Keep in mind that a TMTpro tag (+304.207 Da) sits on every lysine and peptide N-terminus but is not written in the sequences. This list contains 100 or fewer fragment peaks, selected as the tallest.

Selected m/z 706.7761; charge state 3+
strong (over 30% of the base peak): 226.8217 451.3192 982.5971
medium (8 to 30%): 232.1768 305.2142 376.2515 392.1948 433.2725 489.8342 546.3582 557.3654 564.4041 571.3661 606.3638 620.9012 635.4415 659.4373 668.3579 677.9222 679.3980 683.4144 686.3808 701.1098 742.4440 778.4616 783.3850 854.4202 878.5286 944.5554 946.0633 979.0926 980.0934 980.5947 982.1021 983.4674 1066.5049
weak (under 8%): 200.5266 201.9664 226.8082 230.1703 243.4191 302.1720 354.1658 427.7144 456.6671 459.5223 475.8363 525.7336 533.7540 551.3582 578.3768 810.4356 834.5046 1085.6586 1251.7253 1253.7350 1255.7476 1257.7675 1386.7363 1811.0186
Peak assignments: 305.2142: intact tag, 451.3192: y1, 489.8342: b3^2+, 564.4041: y2, 571.3661: b4^2+, 620.9012: b5^2+, 635.4415: y3, 677.9222: b6^2+, 742.4440: b7^2+, 834.5046: b9^2+, 878.5286: y5
Interpretation: KLQYVNEALK
Assignment confidence: high, 99%
Other possibilities: none in contention
Modifications: only the fixed ones
Monoisotopic mass: 2117.3030 Da
Intensity explained: 23%
Precursor neutral mass: 2117.306 Da
Residues the ladder does not order: K1-Q3

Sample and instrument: The protease used was trypsin. Tandem mass spectra were obtained on Orbitrap Fusion Lumos.